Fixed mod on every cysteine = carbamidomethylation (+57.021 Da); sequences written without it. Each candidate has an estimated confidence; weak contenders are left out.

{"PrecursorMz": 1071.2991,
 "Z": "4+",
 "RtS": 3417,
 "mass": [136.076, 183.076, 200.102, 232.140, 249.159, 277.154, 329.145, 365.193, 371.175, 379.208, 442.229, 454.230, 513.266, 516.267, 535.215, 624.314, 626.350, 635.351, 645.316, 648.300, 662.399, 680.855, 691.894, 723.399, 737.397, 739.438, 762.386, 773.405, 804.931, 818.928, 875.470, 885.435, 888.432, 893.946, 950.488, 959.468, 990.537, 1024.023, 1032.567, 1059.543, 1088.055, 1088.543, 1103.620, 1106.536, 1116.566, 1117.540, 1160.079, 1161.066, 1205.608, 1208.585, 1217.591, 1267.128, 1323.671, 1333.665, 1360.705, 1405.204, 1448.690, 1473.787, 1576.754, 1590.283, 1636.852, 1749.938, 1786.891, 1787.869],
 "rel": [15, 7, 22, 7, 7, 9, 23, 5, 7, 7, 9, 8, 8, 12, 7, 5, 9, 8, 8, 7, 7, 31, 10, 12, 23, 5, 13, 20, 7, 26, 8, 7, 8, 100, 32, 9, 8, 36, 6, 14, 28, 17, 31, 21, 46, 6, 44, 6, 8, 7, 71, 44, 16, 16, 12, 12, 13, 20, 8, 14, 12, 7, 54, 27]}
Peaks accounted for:
m/z 232.140: y2
m/z 379.208: y3
m/z 516.267: y4
m/z 645.316: y5
m/z 773.405: y6
m/z 888.432: y7
m/z 959.468: y8
m/z 1106.536: y9
m/z 1205.608: y10
m/z 1333.665: y11
m/z 1448.690: y12
m/z 1576.754: y13
m/z 1786.891: y15
m/z 893.946: y15++
m/z 950.488: y16++
m/z 1024.023: y17++
m/z 1059.543: y18++
m/z 1088.055: y19++
m/z 1116.566: y20++
m/z 1160.079: y21++
m/z 1217.591: y22++
m/z 1267.128: y23++
m/z 1323.671: y24++
m/z 1405.204: y25++
m/z 1590.283: y28++
m/z 200.102: b2
m/z 329.145: b3
m/z 442.229: b4
m/z 513.266: b5
m/z 626.350: b6
m/z 739.438: b7
m/z 990.537: b9
m/z 1103.620: b10
m/z 1360.705: b12
m/z 680.855: b12++
m/z 1473.787: b13
m/z 737.397: b13++
m/z 1636.852: b14
m/z 818.928: b14++
m/z 1749.938: b15
m/z 875.470: b15++
m/z 885.435: y15-NH3++
m/z 1208.585: y22-H2O++
m/z 183.076: b2-NH3
m/z 249.159: internal IY-CO
m/z 277.154: internal IY
m/z 365.193: internal INH
m/z 371.175: internal LPC
m/z 454.230: internal PLQD
m/z 136.076: immonium Y
Match: AQEIALINHLPCIYLVDSGGAFLPLQDQVFADKEHFGR 0.99
Modified residues: only the fixed ones; Precursor error: -0.2 ppm; Explained intensity: 87%; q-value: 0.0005; Protein: Propionyl CoA carboxylase beta subunit (lpg1827, Q5ZUH1); Location: 128-165; Protein's organism: Legionella pneumophila

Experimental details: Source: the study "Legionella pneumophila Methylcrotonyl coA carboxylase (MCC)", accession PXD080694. Species listed for the study: Legionella pneumophila subsp. pneumophila and Legionella pneumophila subsp. pneumophila str. Philadelphia 1. Sample details: strain: Philadelphia 1 (ATCC 33152); extract: StrepXT affinity purification, SDS-PAGE gel band. The digesting enzyme was trypsin. For these measurements the instrument was Orbitrap Exploris 240.